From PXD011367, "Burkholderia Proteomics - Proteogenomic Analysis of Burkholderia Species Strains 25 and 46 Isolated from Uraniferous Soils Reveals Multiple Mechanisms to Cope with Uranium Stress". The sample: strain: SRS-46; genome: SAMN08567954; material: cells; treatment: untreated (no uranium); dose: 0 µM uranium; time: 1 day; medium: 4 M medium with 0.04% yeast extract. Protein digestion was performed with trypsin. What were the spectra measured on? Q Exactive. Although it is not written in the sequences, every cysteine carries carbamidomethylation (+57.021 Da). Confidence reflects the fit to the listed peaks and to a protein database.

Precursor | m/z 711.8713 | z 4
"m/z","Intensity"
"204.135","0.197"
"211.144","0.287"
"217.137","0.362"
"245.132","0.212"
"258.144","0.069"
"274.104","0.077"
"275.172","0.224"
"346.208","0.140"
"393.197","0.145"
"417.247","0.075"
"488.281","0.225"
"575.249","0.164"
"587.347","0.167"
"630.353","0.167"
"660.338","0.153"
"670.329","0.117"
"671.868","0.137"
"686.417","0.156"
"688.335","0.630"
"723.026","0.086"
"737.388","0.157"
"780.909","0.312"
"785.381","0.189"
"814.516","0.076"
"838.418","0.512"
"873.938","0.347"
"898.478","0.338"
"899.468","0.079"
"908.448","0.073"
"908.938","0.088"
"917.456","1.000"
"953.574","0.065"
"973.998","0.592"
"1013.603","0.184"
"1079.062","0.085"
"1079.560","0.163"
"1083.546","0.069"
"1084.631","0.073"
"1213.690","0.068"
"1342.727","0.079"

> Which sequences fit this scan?
MLADSGLPIISADSMEEAAQKVVAAAAGK - high

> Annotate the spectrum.
204.135 [y2]; 211.144 [internal LP]; 217.137 [a2]; 245.132 [b2]; 258.144 [y3-17]; 274.104 [internal ADS]; 275.172 [y3]; 346.208 [y4]; 417.247 [y5]; 488.281 [y6]; 575.249 [b6]; 587.347 [y7]; 660.338 [a7]; 670.329 [b7-18]; 671.868 [y14^2+]; 686.417 [y8]; 688.335 [b7]; 737.388 [y15^2+]; 780.909 [y16^2+]; 785.381 [b8]; 814.516 [y9]; 838.418 [y17^2+]; 873.938 [y18^2+]; 898.478 [b9]; 908.448 [y19-18^2+]; 908.938 [y19-17^2+]; 917.456 [y19^2+]; 973.998 [y20^2+]; 1013.603 [y11]; 1079.062 [y22^2+]; 1079.560 [y22^2+ 13C]; 1084.631 [y12]; 1213.690 [y13]; 1342.727 [y14]

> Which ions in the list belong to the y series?
y2, y3, y4, y5, y6, y7, y8, y9, y11, y12, y13, y14, y15, y16, y17, y18, y19, y20 and y22.

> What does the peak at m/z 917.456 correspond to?
The peak at m/z 917.456 is the ion y19^2+, which here means the last 19 residues (SADSMEEAAQKVVAAAAGK), charge 2+.

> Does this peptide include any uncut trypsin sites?
missed=1; after K21.